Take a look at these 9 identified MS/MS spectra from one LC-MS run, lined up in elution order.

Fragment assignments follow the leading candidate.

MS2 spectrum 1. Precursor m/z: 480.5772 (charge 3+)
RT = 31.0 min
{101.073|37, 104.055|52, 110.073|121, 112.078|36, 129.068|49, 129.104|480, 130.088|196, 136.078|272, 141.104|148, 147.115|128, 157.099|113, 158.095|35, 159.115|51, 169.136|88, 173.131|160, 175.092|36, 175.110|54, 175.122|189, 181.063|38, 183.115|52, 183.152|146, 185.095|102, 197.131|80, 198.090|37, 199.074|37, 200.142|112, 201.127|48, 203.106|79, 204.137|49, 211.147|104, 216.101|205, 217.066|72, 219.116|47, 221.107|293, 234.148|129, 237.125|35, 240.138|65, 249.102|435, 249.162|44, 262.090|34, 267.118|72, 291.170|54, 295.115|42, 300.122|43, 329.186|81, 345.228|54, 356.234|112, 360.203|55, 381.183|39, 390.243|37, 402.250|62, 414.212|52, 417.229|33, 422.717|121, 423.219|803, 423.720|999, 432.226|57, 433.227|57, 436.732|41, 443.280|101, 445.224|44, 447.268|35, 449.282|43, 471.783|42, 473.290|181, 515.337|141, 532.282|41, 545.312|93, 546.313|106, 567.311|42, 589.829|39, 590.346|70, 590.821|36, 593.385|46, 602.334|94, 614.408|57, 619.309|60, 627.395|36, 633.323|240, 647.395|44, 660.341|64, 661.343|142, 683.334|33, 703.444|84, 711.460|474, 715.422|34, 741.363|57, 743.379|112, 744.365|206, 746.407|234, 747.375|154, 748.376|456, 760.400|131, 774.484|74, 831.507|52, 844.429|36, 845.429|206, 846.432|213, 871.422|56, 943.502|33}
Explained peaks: 175.12 is y1, 360.20 is y3, 473.29 is y4, 602.33 is y5, 715.42 is y6, 589.83 is y10^2, 262.09 is b2, 158.10 is y1-NH3, 198.09 is b2-CH4SO, 101.07 is Imm-Q, 104.06 is Imm-M, 110.07 is Imm-H
Plausible peptides: {"M[Oxidation]NPQHTIEIGQR": "good, 90%"}
PTMs: oxidation on M1; Cleavages seen: 6 of 11; From protein: 23S rRNA (Uracil(1939)-C(5))-methyltransferase RlmD (rlmD, A0AAW9K162); Position in protein: 1-12; Precursor neutral mass: 1438.710 Da; Order taken from the database: M1-N2, P3-T6, G10-Q11
Further peaks fit a co-eluting peptide: LPSDIQER/2 at m/z 479.26, with 211.15 is b2, 432.23 is y3, 545.31 is y4, 660.34 is y5, 747.38 is y6, 844.43 is y7

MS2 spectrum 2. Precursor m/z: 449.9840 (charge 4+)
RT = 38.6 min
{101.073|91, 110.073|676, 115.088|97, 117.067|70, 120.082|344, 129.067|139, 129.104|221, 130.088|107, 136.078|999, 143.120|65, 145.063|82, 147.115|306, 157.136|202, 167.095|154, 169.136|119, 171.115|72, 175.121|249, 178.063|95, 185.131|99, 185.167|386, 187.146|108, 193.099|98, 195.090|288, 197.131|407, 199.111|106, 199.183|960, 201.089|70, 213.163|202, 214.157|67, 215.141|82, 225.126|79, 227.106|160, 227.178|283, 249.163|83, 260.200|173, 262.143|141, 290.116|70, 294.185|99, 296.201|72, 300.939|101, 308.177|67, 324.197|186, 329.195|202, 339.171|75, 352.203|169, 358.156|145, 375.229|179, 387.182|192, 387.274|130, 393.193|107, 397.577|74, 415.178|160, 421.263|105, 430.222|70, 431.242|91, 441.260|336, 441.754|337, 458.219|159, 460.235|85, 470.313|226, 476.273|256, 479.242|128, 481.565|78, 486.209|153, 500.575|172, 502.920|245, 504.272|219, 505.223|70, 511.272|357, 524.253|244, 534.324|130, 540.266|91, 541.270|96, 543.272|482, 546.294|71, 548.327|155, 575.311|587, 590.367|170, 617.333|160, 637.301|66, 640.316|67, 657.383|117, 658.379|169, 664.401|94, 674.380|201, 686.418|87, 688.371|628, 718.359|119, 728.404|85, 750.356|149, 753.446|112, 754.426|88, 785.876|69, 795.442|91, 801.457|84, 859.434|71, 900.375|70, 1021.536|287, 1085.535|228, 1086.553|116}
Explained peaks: 175.12 is y1, 387.27 is y3, 728.40 is y6, 859.43 is y7, 430.22 is y7^2, 1085.54 is y9, 543.27 is y9^2, 640.32 is y11^2, 481.57 is y12^3, 750.36 is y13^2, 500.58 is y13^3, 785.88 is y14^2, 524.25 is y14^3, 227.18 is b2, 470.31 is y4-CH4SO, 664.40 is y6-CH4SO, 795.44 is y7-CH4SO, 1021.54 is y9-CH4SO, 511.27 is y9-CH4SO^2, 718.36 is y13-CH4SO^2, 199.18 is a2, 358.16 is internal-YGH, 415.18 is internal-GYGH, 110.07 is Imm-H, 136.08 is Imm-Y
Plausible peptides: {"LLAGYGHPEMGHM[Oxidation]LVR": "good, 85%", "LLAGYGHPEM[Oxidation]GHMLVR": "speculative, 15%"}
Too few site-determining ions to place the modification firmly.
PTMs: oxidation on M13; Cleavages seen: 9 of 15; From protein: Fructokinase (RAK27_00030, A0AAW9K0W6); Position in protein: 143-158; Precursor neutral mass: 1795.907 Da; Order taken from the database: G6-H7, P8-E9, G11-M13, L14-V15
Further peaks fit a co-eluting peptide: TLHPVPC[Carbamidomethyl]FAM[Oxidation]R/3 at m/z 448.90, with 215.14 is b2, 352.20 is b3, 393.19 is y3, 540.27 is y4, 548.33 is b5

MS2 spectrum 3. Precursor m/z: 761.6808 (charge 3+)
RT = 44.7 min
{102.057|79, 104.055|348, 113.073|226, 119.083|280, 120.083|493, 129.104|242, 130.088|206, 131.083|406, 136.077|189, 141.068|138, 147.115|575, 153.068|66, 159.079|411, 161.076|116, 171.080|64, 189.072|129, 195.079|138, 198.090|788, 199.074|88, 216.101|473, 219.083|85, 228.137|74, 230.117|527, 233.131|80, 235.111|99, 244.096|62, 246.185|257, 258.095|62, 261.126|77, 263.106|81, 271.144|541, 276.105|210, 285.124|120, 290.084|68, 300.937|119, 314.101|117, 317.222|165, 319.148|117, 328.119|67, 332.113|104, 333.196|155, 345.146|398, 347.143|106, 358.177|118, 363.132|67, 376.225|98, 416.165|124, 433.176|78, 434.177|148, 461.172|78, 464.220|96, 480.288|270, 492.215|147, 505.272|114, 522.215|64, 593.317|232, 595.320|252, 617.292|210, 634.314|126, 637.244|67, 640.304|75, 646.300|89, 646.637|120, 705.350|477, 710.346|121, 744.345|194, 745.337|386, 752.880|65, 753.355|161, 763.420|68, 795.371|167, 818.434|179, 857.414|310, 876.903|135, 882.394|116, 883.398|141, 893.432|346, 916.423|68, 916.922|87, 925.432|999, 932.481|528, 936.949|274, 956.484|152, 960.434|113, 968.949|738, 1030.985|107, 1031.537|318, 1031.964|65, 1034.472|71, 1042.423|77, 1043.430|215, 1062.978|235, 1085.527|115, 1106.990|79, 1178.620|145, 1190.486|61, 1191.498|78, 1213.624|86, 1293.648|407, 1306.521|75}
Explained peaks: 147.12 is y1, 246.19 is y2, 317.22 is y3, 480.29 is y4, 595.32 is y5, 710.35 is y6, 857.41 is y7, 956.48 is y8, 1085.53 is y9, 1213.62 is y10, 795.37 is y13^2, 876.90 is y14^2, 925.43 is y15^2, 968.95 is y16^2, 1034.47 is y17^2, 1062.98 is y18^2, 159.08 is b2, 216.10 is b3, 347.14 is b4, 434.18 is b5, 129.10 is y1-H2O, 130.09 is y1-NH3, 893.43 is y15-CH4SO^2, 916.42 is y15-H2O^2, 916.92 is y15-NH3^2, 936.95 is y16-CH4SO^2, 960.43 is y16-NH3^2, 1030.99 is y18-CH4SO^2, 141.07 is b2-H2O, 198.09 is b3-H2O, 416.17 is b5-H2O, 131.08 is a2, 319.15 is a4, 161.08 is internal-GM-CO, 189.07 is internal-GM, 219.08 is internal-MS, 233.13 is internal-PY-CO, 235.11 is internal-YA, 258.10 is internal-SGM-H2O, 261.13 is internal-PY, 263.11 is internal-FD, 276.11 is internal-SGM, 358.18 is internal-NDK, 102.06 is Imm-E, 104.06 is Imm-M, 120.08 is Imm-F, 136.08 is Imm-Y
Plausible peptides: {"ASGMSPYM[Oxidation]NDKEVFDDYAVK": "firm, 99%"}
PTMs: oxidation on M8; Cleavages seen: 16 of 19; From protein: Tyrosine decarboxylase (tdc, A0AAW9K3Z8); Position in protein: 584-603; Precursor neutral mass: 2282.021 Da; Order taken from the database: A1-S2, M8-D10
Further peaks fit a co-eluting peptide: TQDFVNIAEETQK/2 at m/z 761.88, with 230.12 is b2, 345.15 is b3, 376.23 is y3, 492.22 is b4, 505.27 is y4, 634.31 is y5, 705.35 is y6, 818.43 is y7, 932.48 is y8, 1178.62 is y10, 1293.65 is y11

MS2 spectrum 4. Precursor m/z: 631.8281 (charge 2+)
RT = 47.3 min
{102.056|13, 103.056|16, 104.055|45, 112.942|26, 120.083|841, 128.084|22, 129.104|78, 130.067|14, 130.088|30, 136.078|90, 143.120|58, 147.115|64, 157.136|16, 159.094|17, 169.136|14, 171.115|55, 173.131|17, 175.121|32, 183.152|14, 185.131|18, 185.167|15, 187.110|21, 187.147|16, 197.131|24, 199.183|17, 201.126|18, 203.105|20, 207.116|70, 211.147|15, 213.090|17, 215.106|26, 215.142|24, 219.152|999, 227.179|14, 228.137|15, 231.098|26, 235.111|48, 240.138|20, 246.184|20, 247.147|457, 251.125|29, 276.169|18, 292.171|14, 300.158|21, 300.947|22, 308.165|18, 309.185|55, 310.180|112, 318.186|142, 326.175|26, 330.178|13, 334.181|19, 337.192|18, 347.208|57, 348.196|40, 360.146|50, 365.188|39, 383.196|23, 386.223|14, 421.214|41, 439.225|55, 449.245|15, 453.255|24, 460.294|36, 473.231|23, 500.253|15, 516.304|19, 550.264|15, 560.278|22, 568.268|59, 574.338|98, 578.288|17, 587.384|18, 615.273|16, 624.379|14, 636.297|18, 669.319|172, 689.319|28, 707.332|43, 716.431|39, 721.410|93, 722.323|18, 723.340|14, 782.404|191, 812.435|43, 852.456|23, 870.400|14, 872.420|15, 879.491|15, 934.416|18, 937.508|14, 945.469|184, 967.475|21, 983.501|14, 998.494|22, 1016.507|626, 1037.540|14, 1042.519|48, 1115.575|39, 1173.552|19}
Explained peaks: 147.12 is y1, 310.18 is y2, 439.23 is y3, 568.27 is y4, 669.32 is y5, 782.40 is y6, 945.47 is y7, 1016.51 is y8, 1115.58 is y9, 247.15 is b2, 318.19 is b3, 129.10 is y1-H2O, 130.09 is y1-NH3, 292.17 is y2-H2O, 421.21 is y3-H2O, 383.20 is y6-NH3^2, 998.49 is y8-H2O, 219.15 is a2, 143.12 is internal-VA-CO, 171.12 is internal-VA, 187.15 is internal-LT-CO, 197.13 is internal-LT-H2O, 203.11 is internal-TE-CO, 207.12 is internal-AY-CO, 213.09 is internal-TE-H2O, 215.14 is internal-LT, 231.10 is internal-TE, 235.11 is internal-AY, 334.18 is internal-VAY, 348.20 is internal-AYL, 360.15 is internal-TEE, 449.25 is internal-AYLT, 473.23 is internal-LTEE, 102.06 is Imm-E, 120.08 is Imm-F, 136.08 is Imm-Y
Plausible peptides: {"FVAYLTEEYK": "firm, 99%"}
PTMs: none; Cleavages seen: 9 of 9; From protein: Threonine--tRNA ligase (thrS, A0AAW9KAG6); Position in protein: 528-537; Precursor neutral mass: 1261.642 Da; Order taken from the database: none

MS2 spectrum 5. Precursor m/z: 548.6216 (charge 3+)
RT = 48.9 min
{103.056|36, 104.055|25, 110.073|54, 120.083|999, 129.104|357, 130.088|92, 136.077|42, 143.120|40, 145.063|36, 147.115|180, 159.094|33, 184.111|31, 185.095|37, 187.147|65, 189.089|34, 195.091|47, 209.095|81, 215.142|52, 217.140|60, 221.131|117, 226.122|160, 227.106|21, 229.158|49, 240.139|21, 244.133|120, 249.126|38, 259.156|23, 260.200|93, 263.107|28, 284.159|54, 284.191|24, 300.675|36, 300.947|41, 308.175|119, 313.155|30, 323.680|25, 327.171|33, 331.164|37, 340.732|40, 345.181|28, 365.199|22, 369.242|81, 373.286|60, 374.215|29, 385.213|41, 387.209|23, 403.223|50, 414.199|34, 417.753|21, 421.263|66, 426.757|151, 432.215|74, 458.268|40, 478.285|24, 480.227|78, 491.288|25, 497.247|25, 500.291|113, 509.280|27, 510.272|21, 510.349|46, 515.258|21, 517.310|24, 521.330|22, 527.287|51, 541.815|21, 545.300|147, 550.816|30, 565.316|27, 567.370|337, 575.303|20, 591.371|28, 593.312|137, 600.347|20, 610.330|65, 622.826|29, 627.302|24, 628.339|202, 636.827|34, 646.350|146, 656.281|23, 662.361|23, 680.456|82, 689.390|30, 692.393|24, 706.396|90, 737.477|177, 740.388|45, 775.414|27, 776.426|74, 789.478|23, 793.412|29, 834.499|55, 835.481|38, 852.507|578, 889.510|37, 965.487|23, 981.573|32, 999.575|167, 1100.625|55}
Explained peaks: 147.12 is y1, 689.39 is y6, 776.43 is y7, 889.51 is y8, 510.27 is y14^3, 130.09 is y1-NH3, 308.18 is y5-NH3^2, 185.10 is a2, 159.09 is Imm-W
Plausible peptides: {"DPDAAWVLSGDKLEK": "good, 90%"}
PTMs: none; Cleavages seen: 5 of 14; From protein: GTPase Obg (obgE, A0AAW9JWZ7); Position in protein: 370-384; Precursor neutral mass: 1642.843 Da; Order taken from the database: P2-V7, G10-E14

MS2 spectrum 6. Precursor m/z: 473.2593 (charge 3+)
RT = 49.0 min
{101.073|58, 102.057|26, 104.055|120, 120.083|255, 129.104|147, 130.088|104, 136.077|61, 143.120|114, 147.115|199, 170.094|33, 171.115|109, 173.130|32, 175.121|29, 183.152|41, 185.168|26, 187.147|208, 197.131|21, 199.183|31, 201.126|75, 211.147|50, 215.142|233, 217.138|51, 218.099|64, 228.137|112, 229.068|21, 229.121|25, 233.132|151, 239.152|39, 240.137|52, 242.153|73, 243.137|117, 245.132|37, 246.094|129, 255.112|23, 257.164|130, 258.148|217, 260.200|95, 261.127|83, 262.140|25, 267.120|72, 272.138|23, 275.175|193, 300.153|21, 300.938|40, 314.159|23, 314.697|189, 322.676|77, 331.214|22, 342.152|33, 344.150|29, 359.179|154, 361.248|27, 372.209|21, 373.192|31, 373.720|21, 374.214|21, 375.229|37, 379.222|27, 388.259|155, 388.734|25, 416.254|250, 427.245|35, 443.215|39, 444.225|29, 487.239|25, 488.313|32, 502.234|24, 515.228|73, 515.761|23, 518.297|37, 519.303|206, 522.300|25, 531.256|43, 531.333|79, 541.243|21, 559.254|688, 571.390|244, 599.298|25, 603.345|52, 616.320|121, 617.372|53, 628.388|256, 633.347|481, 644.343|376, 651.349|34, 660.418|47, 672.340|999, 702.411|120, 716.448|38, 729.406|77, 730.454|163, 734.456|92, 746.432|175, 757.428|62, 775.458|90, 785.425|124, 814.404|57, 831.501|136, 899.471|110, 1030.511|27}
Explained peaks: 147.12 is y1, 275.18 is y2, 388.26 is y3, 519.30 is y4, 633.35 is y5, 746.43 is y6, 373.72 is y6^2, 272.14 is b2, 502.23 is b4, 559.25 is b5, 672.34 is b6, 785.43 is b7, 899.47 is b8, 1030.51 is b9, 515.76 is b9^2, 129.10 is y1-H2O, 130.09 is y1-NH3, 257.16 is y2-H2O, 258.15 is y2-NH3, 616.32 is y5-NH3, 729.41 is y6-NH3, 255.11 is b2-NH3, 541.24 is b5-H2O, 531.26 is a5, 644.34 is a6, 757.43 is a7, 143.12 is internal-GL-CO, 171.12 is internal-GL, 218.10 is internal-NM-CO, 228.14 is internal-LN, 242.15 is internal-IQ, 246.09 is internal-NM, 359.18 is internal-LNM, 373.19 is internal-MIQ, 444.23 is internal-RETG, 487.24 is internal-NMIQ, 101.07 is Imm-Q, 102.06 is Imm-E, 104.06 is Imm-M
Plausible peptides: {"DRETGLLNMIQK": "firm, 99%"}
PTMs: none; Cleavages seen: 9 of 11; From protein: Lactonase family protein (RAK27_01420, A0AAW9JP01); Position in protein: 320-331; Precursor neutral mass: 1416.756 Da; Order taken from the database: D1-R2, E3-T4

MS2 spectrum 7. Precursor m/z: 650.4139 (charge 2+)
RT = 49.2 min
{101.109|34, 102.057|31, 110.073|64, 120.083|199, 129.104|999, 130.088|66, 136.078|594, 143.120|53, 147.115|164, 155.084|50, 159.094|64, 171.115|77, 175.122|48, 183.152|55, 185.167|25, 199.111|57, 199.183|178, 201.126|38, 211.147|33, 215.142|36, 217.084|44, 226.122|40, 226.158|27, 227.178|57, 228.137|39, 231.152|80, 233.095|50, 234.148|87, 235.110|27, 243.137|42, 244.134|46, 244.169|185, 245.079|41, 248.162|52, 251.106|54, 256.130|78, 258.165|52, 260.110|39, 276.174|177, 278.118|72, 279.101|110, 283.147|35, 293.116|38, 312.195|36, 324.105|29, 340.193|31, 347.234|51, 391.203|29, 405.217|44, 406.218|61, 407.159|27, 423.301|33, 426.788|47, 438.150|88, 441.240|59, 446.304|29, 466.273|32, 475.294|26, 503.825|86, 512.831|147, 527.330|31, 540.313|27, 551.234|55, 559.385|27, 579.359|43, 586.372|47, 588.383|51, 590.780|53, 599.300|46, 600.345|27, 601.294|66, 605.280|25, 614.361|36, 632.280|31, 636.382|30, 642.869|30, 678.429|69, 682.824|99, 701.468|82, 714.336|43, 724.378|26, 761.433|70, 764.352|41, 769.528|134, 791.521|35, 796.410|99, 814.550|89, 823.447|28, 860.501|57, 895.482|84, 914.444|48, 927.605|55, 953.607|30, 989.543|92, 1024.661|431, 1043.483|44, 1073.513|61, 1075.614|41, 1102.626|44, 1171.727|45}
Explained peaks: 147.12 is y1, 234.15 is y2, 347.23 is y3, 446.30 is y4, 559.39 is y5, 769.53 is y7, 927.61 is y9, 1024.66 is y10, 512.83 is y10^2, 1171.73 is y11, 586.37 is y11^2, 276.17 is b2, 129.10 is y1-H2O, 130.09 is y1-NH3, 426.79 is y8-H2O^2, 503.83 is y10-H2O^2, 258.17 is b2-H2O, 101.11 is a1, 312.20 is internal-TPI, 423.30 is internal-PILV, 466.27 is internal-PGTPI, 579.36 is internal-PGTPIL, 120.08 is Imm-F
Plausible peptides: {"KFPGTPILVISK": "firm, 99%"}
PTMs: none; Cleavages seen: 9 of 11; From protein: Helix-turn-helix domain-containing protein (RAK27_13735, A0AAW9K681); Position in protein: 177-188; Precursor neutral mass: 1298.813 Da; Order taken from the database: G4-T5, P6-I7
Further peaks fit a co-eluting peptide: DEDKLILNLTK/2 at m/z 651.37, with 245.08 is b2, 248.16 is y2, 475.29 is y4, 588.38 is y5, 601.29 is b5, 701.47 is y6, 814.55 is y7

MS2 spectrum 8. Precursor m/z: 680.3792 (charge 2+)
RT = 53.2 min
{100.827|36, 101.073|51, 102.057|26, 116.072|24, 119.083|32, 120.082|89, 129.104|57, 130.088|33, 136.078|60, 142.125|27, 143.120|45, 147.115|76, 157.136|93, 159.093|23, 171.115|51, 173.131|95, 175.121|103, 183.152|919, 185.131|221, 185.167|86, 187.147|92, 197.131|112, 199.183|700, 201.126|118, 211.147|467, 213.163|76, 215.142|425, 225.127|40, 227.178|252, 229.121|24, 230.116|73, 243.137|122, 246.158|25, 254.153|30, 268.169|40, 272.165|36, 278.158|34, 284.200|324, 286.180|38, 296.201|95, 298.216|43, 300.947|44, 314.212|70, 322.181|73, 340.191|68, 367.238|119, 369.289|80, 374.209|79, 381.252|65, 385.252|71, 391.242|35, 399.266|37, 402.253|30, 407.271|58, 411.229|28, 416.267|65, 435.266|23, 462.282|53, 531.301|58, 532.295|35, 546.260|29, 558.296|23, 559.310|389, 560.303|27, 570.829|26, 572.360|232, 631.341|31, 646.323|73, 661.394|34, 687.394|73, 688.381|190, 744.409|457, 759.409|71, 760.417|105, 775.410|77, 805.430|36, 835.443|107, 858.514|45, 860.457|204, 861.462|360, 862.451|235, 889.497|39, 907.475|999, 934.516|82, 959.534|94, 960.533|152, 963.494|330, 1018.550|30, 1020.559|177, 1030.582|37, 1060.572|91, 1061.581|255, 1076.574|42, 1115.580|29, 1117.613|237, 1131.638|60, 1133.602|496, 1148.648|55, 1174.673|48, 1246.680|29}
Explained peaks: 175.12 is y1, 402.25 is y3, 572.36 is y5, 744.41 is y7, 907.48 is y8, 1020.56 is y9, 1117.61 is y10, 559.31 is y10^2, 243.14 is b2, 340.19 is b3, 225.13 is b2-H2O, 322.18 is b3-H2O, 435.27 is b4-H2O, 102.06 is a1, 215.14 is a2, 374.21 is internal-PIY, 546.26 is internal-PIYGD, 136.08 is Imm-Y
Plausible peptides: {"ELPIYGDGLNIR": "firm, 99%"}
PTMs: none; Cleavages seen: 7 of 11; From protein: dTDP-glucose 4,6-dehydratase (rfbB, A0AAW9K6B7); Position in protein: 203-214; Precursor neutral mass: 1358.744 Da; Order taken from the database: E1-L2, G6-D7, G8-L9, N10-I11
Further peaks fit a co-eluting peptide: IIGLTSSPEALMK/2 at m/z 680.40, with 147.12 is y1, 227.18 is b2, 278.16 is y2, 284.20 is b3, 391.24 is y3, 462.28 is y4, 688.38 is y6, 775.41 is y7, 963.49 is y9, 1076.57 is y10, 1133.60 is y11, 1246.68 is y12

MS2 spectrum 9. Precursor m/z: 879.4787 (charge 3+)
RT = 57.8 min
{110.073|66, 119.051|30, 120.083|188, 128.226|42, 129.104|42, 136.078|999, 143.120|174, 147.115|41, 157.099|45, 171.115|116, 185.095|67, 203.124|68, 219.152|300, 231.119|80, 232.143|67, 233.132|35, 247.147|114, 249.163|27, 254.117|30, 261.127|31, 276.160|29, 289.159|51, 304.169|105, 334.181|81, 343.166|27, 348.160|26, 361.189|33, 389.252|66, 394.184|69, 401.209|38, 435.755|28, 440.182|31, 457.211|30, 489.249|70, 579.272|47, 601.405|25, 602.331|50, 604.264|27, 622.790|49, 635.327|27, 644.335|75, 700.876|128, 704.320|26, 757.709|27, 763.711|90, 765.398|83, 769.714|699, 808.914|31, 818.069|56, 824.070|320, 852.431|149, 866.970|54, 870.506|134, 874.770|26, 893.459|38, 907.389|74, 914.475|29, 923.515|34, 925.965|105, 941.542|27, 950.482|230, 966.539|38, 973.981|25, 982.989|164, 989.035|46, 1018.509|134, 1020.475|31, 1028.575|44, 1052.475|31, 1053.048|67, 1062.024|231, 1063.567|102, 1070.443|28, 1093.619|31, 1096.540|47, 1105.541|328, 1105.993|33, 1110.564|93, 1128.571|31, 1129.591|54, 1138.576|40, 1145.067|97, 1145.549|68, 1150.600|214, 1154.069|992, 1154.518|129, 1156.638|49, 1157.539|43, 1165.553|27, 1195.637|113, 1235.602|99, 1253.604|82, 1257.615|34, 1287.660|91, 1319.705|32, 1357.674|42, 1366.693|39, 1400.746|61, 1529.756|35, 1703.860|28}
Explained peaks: 147.12 is y1, 276.16 is y2, 601.41 is y5, 870.51 is y8, 435.76 is y8^2, 941.54 is y9, 1028.58 is y10, 1156.64 is y12, 1319.71 is y13, 866.97 is y17^2, 923.52 is y18^2, 989.04 is y19^2, 1195.64 is y24^2, 247.15 is b2, 304.17 is b3, 1018.51 is b21^2, 129.10 is y1-H2O, 219.15 is a2, 343.17 is internal-GLDG, 120.08 is Imm-F, 136.08 is Imm-Y
Plausible peptides: {"FVGLDGAMIGIDKYGASAPGDIVIEK": "good, 90%"}
PTMs: none; Cleavages seen: 13 of 25; From protein: Transketolase (tkt, A0AAW9JZU0); Position in protein: 623-648; Precursor neutral mass: 2635.414 Da; Order taken from the database: F1-V2, L4-A7, G10-K13, G15-A16, P19-D21, I22-I24

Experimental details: The digestion used trypsin. MS2 spectra: HCD, acquired on Q Exactive HF-X.